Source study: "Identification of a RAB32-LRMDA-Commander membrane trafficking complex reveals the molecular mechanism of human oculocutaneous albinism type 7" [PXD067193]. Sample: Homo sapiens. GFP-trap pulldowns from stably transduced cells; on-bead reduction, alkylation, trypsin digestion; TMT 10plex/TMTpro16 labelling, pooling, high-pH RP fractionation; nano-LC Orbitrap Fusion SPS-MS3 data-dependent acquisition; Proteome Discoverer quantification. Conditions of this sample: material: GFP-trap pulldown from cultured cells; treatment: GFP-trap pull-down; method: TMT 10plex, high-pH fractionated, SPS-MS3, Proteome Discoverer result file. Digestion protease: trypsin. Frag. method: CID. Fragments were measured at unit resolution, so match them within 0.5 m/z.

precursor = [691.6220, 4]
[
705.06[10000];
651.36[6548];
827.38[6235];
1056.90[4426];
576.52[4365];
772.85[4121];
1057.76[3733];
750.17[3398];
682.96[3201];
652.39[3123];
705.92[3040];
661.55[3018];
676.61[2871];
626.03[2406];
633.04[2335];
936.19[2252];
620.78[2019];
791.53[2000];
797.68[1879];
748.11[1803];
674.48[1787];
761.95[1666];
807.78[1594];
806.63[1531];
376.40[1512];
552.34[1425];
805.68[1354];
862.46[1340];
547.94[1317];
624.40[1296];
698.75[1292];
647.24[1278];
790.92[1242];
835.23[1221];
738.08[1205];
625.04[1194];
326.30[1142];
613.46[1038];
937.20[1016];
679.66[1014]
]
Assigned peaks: b4++ (326.30) | y1 (376.40) | y9++ (547.94) | b3 (552.34) | y10++ (576.52) | y4-NH3 or b10-H2O++ (624.40) | y11++ (626.03) | b4 (651.36) | b4 13C (652.39) | y12++ (676.61) | y19+++ (705.06) | y20+++ (738.08) | y13++ (750.17) | y6 (827.38) | b14++ (835.23) | y19++ (1056.90)
Best hit: [TMT6plex]-GQHVPGSPFQ[Deamidated]FTVGPLGEGGAHK[TMT6plex] [60%]; else [TMT6plex]-GQHVPGSPFQFTVGPLGEGGAHK[TMT6plex] with an M+1 precursor [20%]
A deamidated peptide is hard to tell from a heavier isotope of the unmodified one.
Observed mass: 2762.459 Da